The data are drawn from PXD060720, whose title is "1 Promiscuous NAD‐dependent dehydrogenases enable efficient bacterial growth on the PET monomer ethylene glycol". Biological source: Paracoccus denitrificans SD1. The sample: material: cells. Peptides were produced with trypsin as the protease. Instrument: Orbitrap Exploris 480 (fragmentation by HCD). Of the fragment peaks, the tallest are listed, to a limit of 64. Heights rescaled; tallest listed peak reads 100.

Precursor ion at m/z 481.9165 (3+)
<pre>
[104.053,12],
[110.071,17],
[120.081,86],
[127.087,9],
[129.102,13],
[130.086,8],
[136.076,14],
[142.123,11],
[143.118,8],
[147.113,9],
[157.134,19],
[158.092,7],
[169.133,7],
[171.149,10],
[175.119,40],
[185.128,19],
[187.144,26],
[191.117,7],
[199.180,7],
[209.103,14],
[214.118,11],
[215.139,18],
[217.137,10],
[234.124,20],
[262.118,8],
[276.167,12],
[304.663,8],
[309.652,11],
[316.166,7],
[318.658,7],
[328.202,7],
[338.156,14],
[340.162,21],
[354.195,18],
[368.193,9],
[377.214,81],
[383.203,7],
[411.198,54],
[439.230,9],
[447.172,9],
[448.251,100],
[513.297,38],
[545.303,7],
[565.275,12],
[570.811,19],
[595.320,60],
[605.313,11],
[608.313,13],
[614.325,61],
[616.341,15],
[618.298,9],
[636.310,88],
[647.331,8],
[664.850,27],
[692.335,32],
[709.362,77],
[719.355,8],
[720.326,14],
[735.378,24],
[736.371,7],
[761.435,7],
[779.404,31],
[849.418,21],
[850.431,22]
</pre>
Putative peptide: TTHAPGAVNFATTR
Reliability: firm, 99%
PTMs: none
Molecular formula: C62H98N20O20
Theoretical neutral mass: 1442.7266 Da
Error: +0.7 ppm
From protein: DUF4910 domain-containing protein (Pden_0089, A1AY62)
Position in protein: 145-158
Species: Paracoccus denitrificans
Residues whose order the peaks leave open: T1-H3, P5-G6
Assigned peaks:
mz,ion
110.071,immonium H
120.081,immonium F
158.092,y1-NH3
175.119,y1
209.103,internal HA
214.118,internal VN
234.124,internal NF-CO
262.118,internal NF
276.167,y2
309.652,b7-H2O++
318.658,b7++
340.162,b3
368.193,b8++
377.214,y3
383.203,a4
411.198,b4
439.230,internal PGAVN
448.251,y4
565.275,b6
595.320,y5
608.313,a7
618.298,b7-H2O
636.310,b7
692.335,y6-NH3
709.362,y6
735.378,b8
849.418,b9